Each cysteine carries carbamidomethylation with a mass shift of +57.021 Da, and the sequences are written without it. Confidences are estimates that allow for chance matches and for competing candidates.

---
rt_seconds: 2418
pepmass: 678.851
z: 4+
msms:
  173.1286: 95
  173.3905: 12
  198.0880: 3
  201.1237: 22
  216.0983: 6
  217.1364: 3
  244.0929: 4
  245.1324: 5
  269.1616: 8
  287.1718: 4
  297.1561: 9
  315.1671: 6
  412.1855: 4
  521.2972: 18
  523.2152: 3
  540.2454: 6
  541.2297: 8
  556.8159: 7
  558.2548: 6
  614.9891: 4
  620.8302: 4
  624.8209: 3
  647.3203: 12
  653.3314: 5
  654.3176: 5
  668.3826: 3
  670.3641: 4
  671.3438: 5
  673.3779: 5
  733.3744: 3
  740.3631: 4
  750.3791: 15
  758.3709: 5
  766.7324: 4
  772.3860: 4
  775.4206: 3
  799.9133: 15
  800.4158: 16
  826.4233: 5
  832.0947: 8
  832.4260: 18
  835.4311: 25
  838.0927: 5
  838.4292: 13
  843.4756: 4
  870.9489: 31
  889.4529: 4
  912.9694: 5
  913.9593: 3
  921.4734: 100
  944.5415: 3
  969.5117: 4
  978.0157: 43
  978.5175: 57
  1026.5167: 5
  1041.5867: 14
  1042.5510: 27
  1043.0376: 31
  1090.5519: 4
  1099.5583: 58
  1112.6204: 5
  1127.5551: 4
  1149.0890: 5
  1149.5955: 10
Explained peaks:
ion	m/z
y6	647.3203
y7	775.4206
y8	889.4529
y8³⁺	297.1561
y9	1026.5167
y10	1127.5551
y11²⁺	620.8302
y12²⁺	670.3641
y13²⁺	750.3791
y14²⁺	799.9133
y15²⁺	835.4311
y16²⁺	870.9489
y17²⁺	921.4734
y18²⁺	978.0157
y20²⁺	1099.5583
y20³⁺	733.3744
y21²⁺	1149.0890
y24³⁺	838.0927
b2	201.1237
b4	315.1671
b8	758.3709
y15-H2O²⁺	826.4233
y18-NH3²⁺	969.5117
y20-H2O²⁺	1090.5519
b8-H2O	740.3631
a2	173.1286
a4	287.1718
GGT-H2O internal	198.0880
GGT internal	216.0983
NE internal	244.0929
y14²⁺ M+1	800.4158
y24³⁺ M+1	838.4292
y18²⁺ M+1	978.5175
y21²⁺ M+1	1149.5955
Plausible peptides:
#1 SIGGTVNEITAAVCVLTHNKPGSVCK: 99%
Formula: C114H194N34O38S2
Monoisotopic mass: 2711.3735 Da
Bonds covered: 17 of 25
Protein's organism: Ferrimicrobium acidiphilum
Order not fixed by the main ion series: S1-I2, N7-E8, P21-K26

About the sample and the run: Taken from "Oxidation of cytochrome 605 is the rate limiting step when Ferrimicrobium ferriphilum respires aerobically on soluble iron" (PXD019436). Sample origin: Ferrimicrobium acidiphilum DSM 19497. Conditions of this sample: run type: fraction series; strain: DSM 19497; material: cells; fraction: basic reverse phase fraction 05. Digestion enzyme: trypsin. The instrument in this experiment was Orbitrap Fusion; ions were fragmented by HCD.